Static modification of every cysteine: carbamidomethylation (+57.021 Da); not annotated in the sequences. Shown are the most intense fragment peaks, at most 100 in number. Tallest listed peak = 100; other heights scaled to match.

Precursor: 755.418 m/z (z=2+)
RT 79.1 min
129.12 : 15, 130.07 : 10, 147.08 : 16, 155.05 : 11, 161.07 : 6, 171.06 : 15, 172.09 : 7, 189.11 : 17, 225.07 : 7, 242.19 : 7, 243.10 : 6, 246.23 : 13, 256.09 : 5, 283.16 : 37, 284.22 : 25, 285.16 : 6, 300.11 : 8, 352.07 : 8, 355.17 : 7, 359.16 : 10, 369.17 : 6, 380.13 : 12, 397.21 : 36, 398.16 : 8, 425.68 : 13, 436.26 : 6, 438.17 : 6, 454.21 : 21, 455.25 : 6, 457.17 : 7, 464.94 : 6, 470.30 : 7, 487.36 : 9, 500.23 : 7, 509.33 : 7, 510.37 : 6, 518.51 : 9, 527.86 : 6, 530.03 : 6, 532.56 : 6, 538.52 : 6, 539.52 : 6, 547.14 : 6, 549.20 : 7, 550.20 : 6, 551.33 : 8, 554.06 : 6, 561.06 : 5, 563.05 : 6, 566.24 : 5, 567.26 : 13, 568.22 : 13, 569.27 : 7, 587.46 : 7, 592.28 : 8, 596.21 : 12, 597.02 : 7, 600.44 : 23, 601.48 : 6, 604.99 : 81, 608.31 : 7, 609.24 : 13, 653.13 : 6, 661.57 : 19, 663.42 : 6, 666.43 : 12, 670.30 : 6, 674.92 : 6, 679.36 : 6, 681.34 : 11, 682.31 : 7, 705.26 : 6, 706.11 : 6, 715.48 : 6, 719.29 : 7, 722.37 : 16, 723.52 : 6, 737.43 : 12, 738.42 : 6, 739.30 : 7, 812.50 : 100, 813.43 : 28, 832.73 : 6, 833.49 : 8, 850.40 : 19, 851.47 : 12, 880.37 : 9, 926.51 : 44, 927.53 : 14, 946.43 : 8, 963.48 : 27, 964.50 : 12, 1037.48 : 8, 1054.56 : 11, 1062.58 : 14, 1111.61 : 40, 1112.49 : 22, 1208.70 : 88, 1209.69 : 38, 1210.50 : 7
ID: STLPGQNPDLQIVK
Confidence: 0.99
Molecular formula: C66H112N18O22; Monoisotopic mass: 1508.8199 Da; Matched intensity: 50%; Bond coverage: 12 of 13; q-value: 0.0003; Protein: NAD(P)-binding domain-containing protein (LOC101268541, A0A3Q7FNK6); Position in protein: 96-109; Measured neutral mass: 1508.821 Da; Stretches of unproven order: S1-T2
Peaks accounted for: y1+ (147.08) | y2+ (246.23) | y3+ (359.16) | y4+ (487.36) | y5+ (600.44) | y6+ (715.48) | y7+ (812.50) | y8+ (926.51) | y9+ (1054.56) | y9++ (527.86) | y10+ (1111.61) | y11+ (1208.70) | y11++ (604.99) | y12++ (661.57) | b2+ (189.11) | y1-H2O+ (129.12) | y4-NH3+ (470.30) | b2-H2O+ (171.06) | b5-H2O+ (438.17) | b6-H2O+ (566.24) | b6-NH3+ (567.26) | b7-NH3+ (681.34) | a2+ (161.07) | y5+ isotope (601.48) | b7-NH3+ isotope (682.31) | y7+ isotope (813.43) | y8+ isotope (927.53) | y10+ isotope (1112.49) | y11+ isotope (1209.69)

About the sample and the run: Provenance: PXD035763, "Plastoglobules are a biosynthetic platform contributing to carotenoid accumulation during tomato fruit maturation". Taxonomy: Solanum lycopersicum. Recorded for this sample: strain: Micro-Tom; material: fruit plastoglobules. Peptides were generated by digestion with trypsin. Instrument for these spectra: Orbitrap Exploris 480. The fragment scans are low resolution (about ±0.5 m/z).